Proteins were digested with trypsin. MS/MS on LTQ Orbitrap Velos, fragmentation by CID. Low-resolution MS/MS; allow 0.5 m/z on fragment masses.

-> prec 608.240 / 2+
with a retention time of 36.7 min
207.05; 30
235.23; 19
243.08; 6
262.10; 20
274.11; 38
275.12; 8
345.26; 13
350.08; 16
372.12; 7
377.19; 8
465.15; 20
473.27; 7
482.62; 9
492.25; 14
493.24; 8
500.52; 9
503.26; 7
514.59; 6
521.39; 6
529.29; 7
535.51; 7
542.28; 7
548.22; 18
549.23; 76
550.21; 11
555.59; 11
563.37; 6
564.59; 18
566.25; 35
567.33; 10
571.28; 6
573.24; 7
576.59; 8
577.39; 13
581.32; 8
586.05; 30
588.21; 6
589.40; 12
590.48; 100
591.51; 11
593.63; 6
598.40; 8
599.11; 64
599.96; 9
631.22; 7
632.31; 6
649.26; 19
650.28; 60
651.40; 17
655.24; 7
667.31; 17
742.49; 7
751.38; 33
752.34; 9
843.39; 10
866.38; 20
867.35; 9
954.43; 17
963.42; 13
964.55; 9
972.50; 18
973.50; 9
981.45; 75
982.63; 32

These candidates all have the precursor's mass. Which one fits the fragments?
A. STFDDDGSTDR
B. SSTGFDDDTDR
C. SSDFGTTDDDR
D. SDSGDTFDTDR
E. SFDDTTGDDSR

Answer: E
Ion types: b and y; matched: 5 for A, 2 for B, 2 for C, 3 for D and 16 for E.

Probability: 99%
Marked peaks:
235.23: b2
262.10: y2
350.08: b3
377.19: y3
465.15: b4
492.25: y4
548.22: b5-18
549.23: y5
550.21: y5 isotope
566.25: b5
567.33: b5 isotope
599.11: prec-18^2
649.26: b6-18
650.28: y6
651.40: y6 isotope
667.31: b6
751.38: y7
752.34: y7 isotope
866.38: y8
867.35: y8 isotope
954.43: b9
963.42: y9-18
964.55: y9-18 isotope
981.45: y9
982.63: y9 isotope